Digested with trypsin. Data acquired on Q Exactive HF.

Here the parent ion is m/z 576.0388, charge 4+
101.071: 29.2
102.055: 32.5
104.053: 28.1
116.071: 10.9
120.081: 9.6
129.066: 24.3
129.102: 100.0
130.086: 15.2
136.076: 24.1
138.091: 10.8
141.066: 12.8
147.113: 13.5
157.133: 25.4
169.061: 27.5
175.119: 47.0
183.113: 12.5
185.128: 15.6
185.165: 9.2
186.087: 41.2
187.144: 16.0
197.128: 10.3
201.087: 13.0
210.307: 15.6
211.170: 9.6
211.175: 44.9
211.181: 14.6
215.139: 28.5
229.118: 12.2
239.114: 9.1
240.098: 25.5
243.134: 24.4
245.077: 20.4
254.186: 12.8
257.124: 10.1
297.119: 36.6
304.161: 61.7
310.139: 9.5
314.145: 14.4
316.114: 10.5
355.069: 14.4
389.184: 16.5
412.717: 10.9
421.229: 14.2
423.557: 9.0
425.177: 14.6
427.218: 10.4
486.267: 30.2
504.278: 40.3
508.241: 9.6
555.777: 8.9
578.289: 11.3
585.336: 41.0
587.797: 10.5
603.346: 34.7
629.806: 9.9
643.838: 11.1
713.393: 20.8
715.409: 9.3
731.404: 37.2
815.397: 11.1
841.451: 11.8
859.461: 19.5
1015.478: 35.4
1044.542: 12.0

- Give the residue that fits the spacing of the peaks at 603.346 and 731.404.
  Gap 128.058: glutamine (Q), residue mass 128.059.

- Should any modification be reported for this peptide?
  No, none to report.

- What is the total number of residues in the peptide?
  The peptide has 20 residues.

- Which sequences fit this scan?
  #1 MKEPTLDEALEGQQQVTVER (0.99)

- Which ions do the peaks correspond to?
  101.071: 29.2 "imm Q"
102.055: 32.5 "imm E"
104.053: 28.1 "imm M"
116.071: 10.9 "?"
120.081: 9.6 "?"
129.066: 24.3 "?"
129.102: 100.0 "?"
130.086: 15.2 "?"
136.076: 24.1 "?"
138.091: 10.8 "?"
141.066: 12.8 "?"
147.113: 13.5 "?"
157.133: 25.4 "?"
169.061: 27.5 "?"
175.119: 47.0 "y1"
183.113: 12.5 "?"
185.128: 15.6 "?"
185.165: 9.2 "?"
186.087: 41.2 "?"
187.144: 16.0 "?"
197.128: 10.3 "?"
201.087: 13.0 "?"
210.307: 15.6 "?"
211.170: 9.6 "?"
211.175: 44.9 "?"
211.181: 14.6 "?"
215.139: 28.5 "?"
229.118: 12.2 "?"
239.114: 9.1 "?"
240.098: 25.5 "?"
243.134: 24.4 "?"
245.077: 20.4 "?"
254.186: 12.8 "?"
257.124: 10.1 "?"
297.119: 36.6 "?"
304.161: 61.7 "y2"
310.139: 9.5 "?"
314.145: 14.4 "int(GQQ)"
316.114: 10.5 "int(DEA)"
355.069: 14.4 "?"
389.184: 16.5 "b3"
412.717: 10.9 "?"
421.229: 14.2 "y7-H2O(2+)"
423.557: 9.0 "?"
425.177: 14.6 "?"
427.218: 10.4 "int(PTLD)"
486.267: 30.2 "y4-H2O"
504.278: 40.3 "y4"
508.241: 9.6 "b9(2+)"
555.777: 8.9 "b10-H2O(2+)"
578.289: 11.3 "y10-H2O(2+)"
585.336: 41.0 "y5-H2O"
587.797: 10.5 "?"
603.346: 34.7 "y5"
629.806: 9.9 "?"
643.838: 11.1 "y11(2+)"
713.393: 20.8 "y6-H2O"
715.409: 9.3 "?"
731.404: 37.2 "y6"
815.397: 11.1 "b7"
841.451: 11.8 "y7-H2O"
859.461: 19.5 "y7"
1015.478: 35.4 "b9"
1044.542: 12.0 "y9"

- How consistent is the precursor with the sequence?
  Theoretical m/z = 576.0402, thus error = -2.5 ppm.